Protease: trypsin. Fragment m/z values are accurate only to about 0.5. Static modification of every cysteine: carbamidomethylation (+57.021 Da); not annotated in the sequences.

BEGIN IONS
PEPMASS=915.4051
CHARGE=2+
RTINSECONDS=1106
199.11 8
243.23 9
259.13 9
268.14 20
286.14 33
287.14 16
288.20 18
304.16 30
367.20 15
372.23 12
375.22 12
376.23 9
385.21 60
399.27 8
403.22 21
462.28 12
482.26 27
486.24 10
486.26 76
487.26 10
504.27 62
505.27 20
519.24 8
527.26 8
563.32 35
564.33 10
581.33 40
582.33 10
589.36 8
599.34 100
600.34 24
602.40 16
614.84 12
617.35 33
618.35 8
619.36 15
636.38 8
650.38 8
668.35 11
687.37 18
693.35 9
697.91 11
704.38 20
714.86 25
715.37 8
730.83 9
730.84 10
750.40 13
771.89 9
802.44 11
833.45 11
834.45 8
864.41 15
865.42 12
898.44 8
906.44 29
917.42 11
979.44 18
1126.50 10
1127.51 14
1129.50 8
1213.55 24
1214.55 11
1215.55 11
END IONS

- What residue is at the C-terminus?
  The residue is lysine (K).

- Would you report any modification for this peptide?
  Nope.

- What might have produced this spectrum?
  DTSVTISFDDGETWEK, probability 0.99

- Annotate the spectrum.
  199.11 b2-H2O, 259.13 y2-NH3, 286.14 b3-H2O, 304.16 b3, 375.22 a4, 385.21 b4-H2O, 403.22 b4, 462.28 y3, 486.26 b5-H2O, 487.26 b5-H2O M+1, 504.27 b5, 505.27 b5 M+1, 563.32 y4, 564.33 y4 M+1, 589.36 a6, 599.34 b6-H2O, 600.34 b6-H2O M+1, 617.35 b6, 618.35 b6 M+1, 704.38 b7, 833.45 b8-H2O, 864.41 y7, 906.44 parent-H2O²⁺, 979.44 y8, 1126.50 y9, 1213.55 y10, 1214.55 y10 M+1

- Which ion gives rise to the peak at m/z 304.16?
  The identity of the m/z 304.16 peak is b3: the first 3 residues (DTS), charge 1+.

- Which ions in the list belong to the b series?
  b3, b4, b5, b6 and b7.